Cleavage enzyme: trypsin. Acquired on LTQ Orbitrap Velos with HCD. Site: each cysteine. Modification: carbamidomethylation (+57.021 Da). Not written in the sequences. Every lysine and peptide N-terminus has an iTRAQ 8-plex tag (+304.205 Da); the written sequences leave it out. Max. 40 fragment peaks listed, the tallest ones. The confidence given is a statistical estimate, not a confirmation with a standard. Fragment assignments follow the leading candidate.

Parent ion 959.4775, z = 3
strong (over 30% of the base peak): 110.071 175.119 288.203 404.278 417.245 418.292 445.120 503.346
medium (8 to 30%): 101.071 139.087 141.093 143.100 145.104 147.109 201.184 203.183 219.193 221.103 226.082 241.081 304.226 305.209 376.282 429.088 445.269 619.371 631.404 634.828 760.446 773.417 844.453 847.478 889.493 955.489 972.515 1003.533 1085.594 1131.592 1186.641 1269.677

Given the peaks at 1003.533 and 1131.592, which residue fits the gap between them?
Observed difference: 128.059. Matching residue: glutamine (Q). Residue mass: 128.059.

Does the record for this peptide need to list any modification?
Yes. To be listed: oxidation on M9 and oxidation on M11.

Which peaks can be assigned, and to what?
{"110.071": "imm. H", "404.278": "b1", "503.346": "b2", "175.119": "y1", "417.245": "y3", "288.203": "y2", "305.209": "cleaved tag", "631.404": "b3", "1003.533": "b6", "1131.592": "b7", "376.282": "a1", "760.446": "b4", "844.453": "y7", "1085.594": "y9", "972.515": "y8", "889.493": "b5", "101.071": "imm. Q", "955.489": "y8-NH3", "1269.677": "y11-CH4SO", "1186.641": "y10", "634.828": "b8^2", "773.417": "y6"}

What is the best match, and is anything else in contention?
VVQEENQHM[Oxidation]QM[Oxidation]TIQALQDELR, probability 0.99